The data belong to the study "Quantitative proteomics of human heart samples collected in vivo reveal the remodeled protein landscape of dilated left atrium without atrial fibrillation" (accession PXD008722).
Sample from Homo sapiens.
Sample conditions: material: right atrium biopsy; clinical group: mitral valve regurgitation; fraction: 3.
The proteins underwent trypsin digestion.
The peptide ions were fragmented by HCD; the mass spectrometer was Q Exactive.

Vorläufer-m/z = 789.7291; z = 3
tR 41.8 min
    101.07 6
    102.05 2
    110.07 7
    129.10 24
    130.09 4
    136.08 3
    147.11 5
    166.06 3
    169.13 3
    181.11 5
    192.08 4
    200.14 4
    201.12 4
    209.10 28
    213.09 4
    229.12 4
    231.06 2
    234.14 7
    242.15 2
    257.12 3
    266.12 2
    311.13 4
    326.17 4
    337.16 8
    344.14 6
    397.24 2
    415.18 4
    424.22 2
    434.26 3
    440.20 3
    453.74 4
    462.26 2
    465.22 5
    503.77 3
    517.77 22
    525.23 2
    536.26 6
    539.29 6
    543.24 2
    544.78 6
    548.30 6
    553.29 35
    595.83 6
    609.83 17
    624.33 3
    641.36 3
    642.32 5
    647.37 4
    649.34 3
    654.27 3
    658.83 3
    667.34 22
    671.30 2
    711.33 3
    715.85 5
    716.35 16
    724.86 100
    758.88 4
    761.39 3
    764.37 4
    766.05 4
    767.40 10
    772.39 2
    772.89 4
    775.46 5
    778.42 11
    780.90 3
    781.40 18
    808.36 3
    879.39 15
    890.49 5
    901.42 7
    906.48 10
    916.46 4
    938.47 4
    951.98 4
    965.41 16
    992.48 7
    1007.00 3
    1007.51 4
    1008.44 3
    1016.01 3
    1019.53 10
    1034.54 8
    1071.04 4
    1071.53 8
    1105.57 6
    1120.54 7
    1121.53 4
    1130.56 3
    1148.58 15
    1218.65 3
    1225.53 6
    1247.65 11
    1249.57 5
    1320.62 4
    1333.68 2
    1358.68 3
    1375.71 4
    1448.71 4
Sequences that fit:
1. AHQQALDDLQVEEDKVNSLSK [very high, 99%]
Elemental formula: C99H163N29O38
Calculated monoisotopic mass: 2366.1714 Da
Bonds covered: 19 of 20
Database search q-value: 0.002
Cleavage: one end was not made by the enzyme
Residues whose order the peaks leave open: S18-L19
Annotation: 209.10 (b2) | 129.10 (y1-H2O) | 879.39 (b8) | 1148.58 (y10) | 1247.65 (y11) | 1019.53 (y9) | 337.16 (b3) | 1071.53 (y19-NH3^2+) | 110.07 (Imm-H) | 992.48 (b9) | 234.14 (y2) | 1120.54 (b10) | 344.14 (int LDD) | 536.26 (b5) | 101.07 (Imm-Q) | 548.30 (y5) | 147.11 (y1) | 181.11 (a2) | 890.49 (y8) | 465.22 (b4) | 775.46 (y7) | 766.05 (y20^3+) | 415.18 (int ALDD) | 647.37 (y6) | 1071.04 (y19-H2O^2+) | 1007.51 (y18-NH3^2+) | 1375.71 (y12) | 764.37 (b7) | 130.09 (y1-NH3) | 916.46 (y16^2+) | 951.98 (y17^2+) | 624.33 (y11^2+) | 649.34 (b6) | 1130.56 (y10-H2O) | 1358.68 (y12-NH3) | 1007.00 (y18-H2O^2+) | 434.26 (y4) | 440.20 (b8^2+) | 1016.01 (y18^2+) | 102.05 (Imm-E)